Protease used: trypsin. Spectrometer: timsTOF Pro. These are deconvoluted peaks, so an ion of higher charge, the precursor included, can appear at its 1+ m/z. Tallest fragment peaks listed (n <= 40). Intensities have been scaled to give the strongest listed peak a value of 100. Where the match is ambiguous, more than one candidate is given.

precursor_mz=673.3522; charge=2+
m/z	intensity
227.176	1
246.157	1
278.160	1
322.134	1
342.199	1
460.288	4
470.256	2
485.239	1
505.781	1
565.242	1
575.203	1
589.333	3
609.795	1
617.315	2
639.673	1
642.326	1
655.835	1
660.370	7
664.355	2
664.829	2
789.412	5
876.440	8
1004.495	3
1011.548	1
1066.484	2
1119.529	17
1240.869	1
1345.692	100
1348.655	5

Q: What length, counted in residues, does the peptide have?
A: Residue count: 11.

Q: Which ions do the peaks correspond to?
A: 1345.69 = precursor, 1119.53 = y9, 876.44 = y7, 660.37 = y5, 789.41 = y6, 460.29 = y3, 1004.50 = y8, 589.33 = y4, 664.83 = precursor-NH3(2+), 470.26 = b4, 664.36 = precursor-H2O(2+), 342.20 = b3, 246.16 = y2, 227.18 = b2

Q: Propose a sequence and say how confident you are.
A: ILDQSEAEK(hib)AR
Confidence: 90%

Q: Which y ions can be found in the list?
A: y2, y3, y4, y5, y6, y7, y8 and y9.

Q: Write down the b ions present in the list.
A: b2, b3 and b4.

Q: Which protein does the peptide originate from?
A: Major vault protein (Mvp, Q9EQK5), residues 693 to 703.

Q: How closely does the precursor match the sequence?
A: The mass error is +1.0 ppm, as the calculated m/z is 673.3515.